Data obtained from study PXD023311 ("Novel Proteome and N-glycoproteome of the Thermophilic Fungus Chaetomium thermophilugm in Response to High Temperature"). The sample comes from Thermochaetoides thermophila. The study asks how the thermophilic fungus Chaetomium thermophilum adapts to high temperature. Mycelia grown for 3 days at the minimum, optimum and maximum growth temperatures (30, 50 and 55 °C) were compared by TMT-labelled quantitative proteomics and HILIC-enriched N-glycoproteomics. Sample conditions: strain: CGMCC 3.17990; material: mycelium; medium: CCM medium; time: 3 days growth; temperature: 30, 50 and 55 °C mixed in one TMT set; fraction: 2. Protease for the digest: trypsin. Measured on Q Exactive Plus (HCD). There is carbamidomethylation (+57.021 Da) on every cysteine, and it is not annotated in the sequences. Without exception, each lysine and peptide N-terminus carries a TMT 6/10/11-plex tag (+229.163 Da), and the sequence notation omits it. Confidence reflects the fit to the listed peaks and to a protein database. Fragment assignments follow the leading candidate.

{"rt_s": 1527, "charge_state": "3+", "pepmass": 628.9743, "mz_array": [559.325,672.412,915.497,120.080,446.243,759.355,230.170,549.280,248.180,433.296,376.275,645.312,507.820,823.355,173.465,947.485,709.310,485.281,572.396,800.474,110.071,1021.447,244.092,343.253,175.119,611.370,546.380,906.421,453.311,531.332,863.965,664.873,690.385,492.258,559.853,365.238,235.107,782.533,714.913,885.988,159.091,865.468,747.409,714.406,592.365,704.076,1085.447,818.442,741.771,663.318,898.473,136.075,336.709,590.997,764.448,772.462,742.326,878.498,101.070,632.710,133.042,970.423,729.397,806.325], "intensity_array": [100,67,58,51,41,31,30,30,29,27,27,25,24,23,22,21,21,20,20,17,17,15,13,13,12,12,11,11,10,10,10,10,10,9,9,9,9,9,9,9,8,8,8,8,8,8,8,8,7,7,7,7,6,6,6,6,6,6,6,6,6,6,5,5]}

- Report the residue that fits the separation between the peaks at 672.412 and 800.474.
  The match is glutamine (Q): gap 128.062, residue mass 128.059.

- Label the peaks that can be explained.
  175.119,y1
492.258,y4
549.280,y5
709.310,y6
823.355,y7
970.423,y8
1085.447,y9
446.243,b2
559.325,b3
672.412,b4
800.474,b5
915.497,b6
485.281,y5-CH4SO
645.312,y6-CH4SO
759.355,y7-CH4SO
806.325,y7-NH3
906.421,y8-CH4SO
1021.447,y9-CH4SO
898.473,b6-NH3
531.332,a3
244.092,QD internal
101.070,Imm-Q
120.080,Imm-F
133.042,Imm-C(cam)
230.170,tag ion

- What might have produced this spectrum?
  {"SEILQDFNCGGM(+15.99)LR": "99%"}

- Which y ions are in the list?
  y1, y4, y5, y6, y7, y8 and y9.